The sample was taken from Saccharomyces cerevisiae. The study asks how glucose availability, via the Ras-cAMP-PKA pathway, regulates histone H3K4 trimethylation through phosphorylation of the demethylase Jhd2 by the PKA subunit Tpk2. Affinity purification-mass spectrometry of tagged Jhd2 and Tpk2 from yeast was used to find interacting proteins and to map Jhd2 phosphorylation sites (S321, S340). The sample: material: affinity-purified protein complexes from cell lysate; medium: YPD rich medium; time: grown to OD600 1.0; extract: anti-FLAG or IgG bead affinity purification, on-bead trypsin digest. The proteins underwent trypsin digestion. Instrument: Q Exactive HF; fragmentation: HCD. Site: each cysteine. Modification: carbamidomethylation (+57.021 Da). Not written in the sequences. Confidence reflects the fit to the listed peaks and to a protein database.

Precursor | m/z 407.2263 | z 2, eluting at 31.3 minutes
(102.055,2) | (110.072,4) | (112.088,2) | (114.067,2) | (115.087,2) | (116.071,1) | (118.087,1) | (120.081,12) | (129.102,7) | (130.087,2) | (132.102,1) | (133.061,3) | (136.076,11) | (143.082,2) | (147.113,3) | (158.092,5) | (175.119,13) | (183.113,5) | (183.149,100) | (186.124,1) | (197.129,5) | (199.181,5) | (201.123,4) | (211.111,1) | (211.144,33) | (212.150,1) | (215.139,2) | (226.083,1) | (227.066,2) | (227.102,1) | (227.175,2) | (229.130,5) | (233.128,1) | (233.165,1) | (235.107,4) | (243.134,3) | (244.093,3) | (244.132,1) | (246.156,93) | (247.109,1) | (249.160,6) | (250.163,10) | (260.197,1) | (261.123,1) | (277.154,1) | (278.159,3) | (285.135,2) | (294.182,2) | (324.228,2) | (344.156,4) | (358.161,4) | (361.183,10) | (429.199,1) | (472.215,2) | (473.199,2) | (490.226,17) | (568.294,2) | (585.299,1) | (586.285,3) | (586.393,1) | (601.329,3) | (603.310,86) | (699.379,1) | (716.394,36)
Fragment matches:
mz,ion
175.119,y1 +R
246.156,y2 +A
361.183,y3 +D
490.226,y4 +E
603.310,y5 +I
716.394,y6 +I
211.144,b2 +PI
324.228,b3 +I
568.294,b5 +ED
158.092,y1-NH3
229.130,y2-NH3
344.156,y3-NH3
472.215,y4-H2O
473.199,y4-NH3
585.299,y5-H2O
586.285,y5-NH3
183.149,a2
199.181,internal-II-CO
215.139,internal-IE-CO
227.175,internal-II
243.134,internal-IE
358.161,internal-IED
429.199,internal-IEDA
102.055,Imm-E
112.088,Imm-R-NH3
212.150,b2 13C
Likeliest peptide: PIIEDAR (confidence 99%)
Formula: C35H60N10O12
Monoisotopic mass: 812.4392 Da
Mass error: -1.4 ppm
Bonds covered: 6 of 6
Protein: rRNA 2'-O-methyltransferase fibrillarin (NOP1, P15646)
Position in protein: 219-225
Taxon: Saccharomyces cerevisiae